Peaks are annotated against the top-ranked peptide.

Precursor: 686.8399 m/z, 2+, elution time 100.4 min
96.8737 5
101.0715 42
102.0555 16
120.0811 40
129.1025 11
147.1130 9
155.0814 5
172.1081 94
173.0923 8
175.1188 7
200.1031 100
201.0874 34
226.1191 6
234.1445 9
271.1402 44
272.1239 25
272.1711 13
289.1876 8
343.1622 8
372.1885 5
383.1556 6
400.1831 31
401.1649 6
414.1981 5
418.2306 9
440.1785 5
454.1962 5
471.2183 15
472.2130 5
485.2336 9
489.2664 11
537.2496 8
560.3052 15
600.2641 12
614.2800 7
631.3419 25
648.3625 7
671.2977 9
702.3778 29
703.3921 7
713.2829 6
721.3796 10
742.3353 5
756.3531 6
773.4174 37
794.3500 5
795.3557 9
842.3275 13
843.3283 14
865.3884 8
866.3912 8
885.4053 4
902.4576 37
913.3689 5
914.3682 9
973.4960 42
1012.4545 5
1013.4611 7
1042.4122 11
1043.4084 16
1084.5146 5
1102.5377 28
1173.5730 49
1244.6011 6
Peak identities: 101.0715 a1, 102.0555 immonium E, 129.1025 y1-H2O, 147.1130 y1, 172.1081 a2, 173.0923 internal AE-CO, 200.1031 b2, 201.0874 internal AE, 271.1402 b3, 272.1239 internal AAE, 289.1876 y3, 343.1622 internal AAEA, 372.1885 a4, 400.1831 b4, 401.1649 internal AEAE, 418.2306 y4, 471.2183 b5, 489.2664 y5, 560.3052 y6, 600.2641 b6, 631.3419 y7, 671.2977 b7, 702.3778 y8, 742.3353 b8, 773.4174 y9, 902.4576 y10, 973.4960 y11, 1102.5377 y12, 1173.5730 y13, 1244.6011 y14
ID: [Carbamidomethyl]-AAAEAEAAAAAEAAK (70%)
Measured neutral mass: 1371.665 Da

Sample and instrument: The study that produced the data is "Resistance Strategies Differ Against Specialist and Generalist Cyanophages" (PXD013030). Sample details: organism: Synechococcus; treatment: cyanophage infection. Cleavage enzyme: trypsin. Note that the data were acquired on Q Exactive with HCD fragmentation.